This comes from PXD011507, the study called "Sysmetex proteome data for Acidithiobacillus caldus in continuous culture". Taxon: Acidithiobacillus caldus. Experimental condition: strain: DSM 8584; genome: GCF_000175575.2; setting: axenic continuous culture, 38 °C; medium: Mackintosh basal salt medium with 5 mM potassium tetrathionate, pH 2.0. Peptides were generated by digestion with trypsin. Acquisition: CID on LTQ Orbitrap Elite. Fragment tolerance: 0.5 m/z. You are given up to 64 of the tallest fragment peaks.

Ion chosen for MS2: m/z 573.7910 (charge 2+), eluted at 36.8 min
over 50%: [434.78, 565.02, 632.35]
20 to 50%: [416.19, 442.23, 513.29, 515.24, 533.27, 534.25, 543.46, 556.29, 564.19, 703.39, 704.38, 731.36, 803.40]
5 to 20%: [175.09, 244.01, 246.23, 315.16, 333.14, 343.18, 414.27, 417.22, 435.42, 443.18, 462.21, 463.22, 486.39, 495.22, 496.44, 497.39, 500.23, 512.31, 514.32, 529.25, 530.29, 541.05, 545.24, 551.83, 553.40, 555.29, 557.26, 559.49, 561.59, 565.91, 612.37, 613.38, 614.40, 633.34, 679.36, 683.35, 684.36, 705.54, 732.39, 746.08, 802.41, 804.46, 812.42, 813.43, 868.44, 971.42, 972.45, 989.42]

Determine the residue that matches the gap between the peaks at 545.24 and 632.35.
A gap of 87.11 fits serine (S), residue mass 87.03.

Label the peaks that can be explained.
y1 175.09, y4 545.24, y5 632.35, y6 731.36, y7 868.44, y7^2 434.78, y8^2 500.23, b4 515.24, b3 or y3 416.19, parent-18^2 565.02, y5+i 633.34, y6+i 732.39

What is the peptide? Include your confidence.
FMHVSELQR (prob. 99%)